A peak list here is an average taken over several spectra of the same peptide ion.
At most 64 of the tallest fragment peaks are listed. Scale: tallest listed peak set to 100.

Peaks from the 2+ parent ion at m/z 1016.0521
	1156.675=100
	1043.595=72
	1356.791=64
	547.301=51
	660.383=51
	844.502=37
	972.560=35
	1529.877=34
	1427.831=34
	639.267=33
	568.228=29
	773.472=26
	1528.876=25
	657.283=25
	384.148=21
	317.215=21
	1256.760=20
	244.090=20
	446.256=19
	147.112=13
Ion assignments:
- y1, 147.112
- y3, 317.215
- y4, 446.256
- y5, 547.301
- y6, 660.383
- y7, 773.472
- y8, 844.502
- y9, 972.560
- y10, 1043.595
- y11, 1156.675
- y13, 1356.791
- y14, 1427.831
- y15, 1528.876
- b3, 244.090
- b5-H2O, 384.148
- b8-H2O, 657.283
- y15 iso1, 1529.877
Peptide: AGDGTTTATVLAQAIITEGLK, probability 99%
Formula: C87H151N23O32
Explained intensity: 89%
Taxon: Escherichia coli
Order taken from the database: A1-D3, G4-T6, T9-V10, G19-L20

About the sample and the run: Biological source: Escherichia coli. Fragmented using HCD.